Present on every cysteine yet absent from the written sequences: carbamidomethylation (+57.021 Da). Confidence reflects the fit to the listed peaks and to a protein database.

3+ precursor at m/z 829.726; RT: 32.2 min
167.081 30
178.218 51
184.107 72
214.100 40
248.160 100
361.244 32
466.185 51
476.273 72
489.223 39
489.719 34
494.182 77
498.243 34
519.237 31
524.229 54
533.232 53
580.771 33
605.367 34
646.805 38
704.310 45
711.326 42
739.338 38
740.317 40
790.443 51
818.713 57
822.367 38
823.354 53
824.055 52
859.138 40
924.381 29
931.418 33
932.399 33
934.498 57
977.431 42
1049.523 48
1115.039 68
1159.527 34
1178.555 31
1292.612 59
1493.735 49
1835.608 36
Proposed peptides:
1. QMGGHFVTHSLNEDGSWKDLTK	90%
Molecular formula: C108H163N31O35S; Calculated mass: 2486.1649 Da; Source protein: 3-methyl-2-oxobutanoate dehydrogenase (2-methylpropanoyl-transferring) (Fjoh_4512, A5FBA2)
Peak labels: 248.160 is y2, 494.182 is b5-17, 476.273 is y4, 1292.612 is y11, 934.498 is y8, 533.232 is b10-17^2, 824.055 is prec-17^3, 790.443 is y6, 1049.523 is y9, 977.431 is b9-18, 740.317 is b7-17, 489.223 is b9-18^2, 646.805 is y11^2, 739.338 is b7-18, 489.719 is b9-17^2, 361.244 is y3, 1178.555 is y10

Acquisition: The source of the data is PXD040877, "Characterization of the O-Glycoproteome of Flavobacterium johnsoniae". Sample: Flavobacterium johnsoniae UW101. The sample: strain: UW101; extract: SDS-PAGE gel bands, trypsin digest. The proteins underwent trypsin digestion. The experiment used Orbitrap Fusion Lumos as its mass spectrometer.